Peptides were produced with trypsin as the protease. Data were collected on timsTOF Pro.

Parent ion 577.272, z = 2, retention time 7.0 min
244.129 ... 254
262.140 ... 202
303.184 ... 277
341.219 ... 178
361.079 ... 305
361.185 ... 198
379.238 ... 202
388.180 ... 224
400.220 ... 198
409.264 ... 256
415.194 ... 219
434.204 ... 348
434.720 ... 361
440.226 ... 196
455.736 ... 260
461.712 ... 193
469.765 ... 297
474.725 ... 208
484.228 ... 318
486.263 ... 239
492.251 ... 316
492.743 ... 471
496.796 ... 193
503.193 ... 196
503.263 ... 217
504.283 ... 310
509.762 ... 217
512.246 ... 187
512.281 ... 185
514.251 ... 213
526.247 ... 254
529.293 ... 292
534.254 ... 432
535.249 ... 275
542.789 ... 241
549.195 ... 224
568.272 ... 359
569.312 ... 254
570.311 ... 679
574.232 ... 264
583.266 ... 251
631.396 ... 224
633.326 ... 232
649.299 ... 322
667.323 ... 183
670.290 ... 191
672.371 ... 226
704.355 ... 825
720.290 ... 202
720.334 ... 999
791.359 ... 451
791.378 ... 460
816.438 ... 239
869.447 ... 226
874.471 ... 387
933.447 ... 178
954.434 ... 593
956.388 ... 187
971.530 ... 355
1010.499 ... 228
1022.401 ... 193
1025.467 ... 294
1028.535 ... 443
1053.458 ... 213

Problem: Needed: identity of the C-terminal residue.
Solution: Lysine [K].

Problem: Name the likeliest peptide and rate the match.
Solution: AGAYAAC(pam)QEAK
Conf.: 99%
Alternative assignments: n/a

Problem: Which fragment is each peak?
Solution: b5+ = 434.204 | y5+ = 649.299 | y6+ = 720.334 | y7+ = 791.378 | y8+ = 954.434 | y9+ = 1025.467

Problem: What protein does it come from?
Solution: E3 ubiquitin-protein ligase UBR1 (UBR1, Q8IWV7), residues 273 to 283.

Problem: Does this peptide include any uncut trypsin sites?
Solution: No.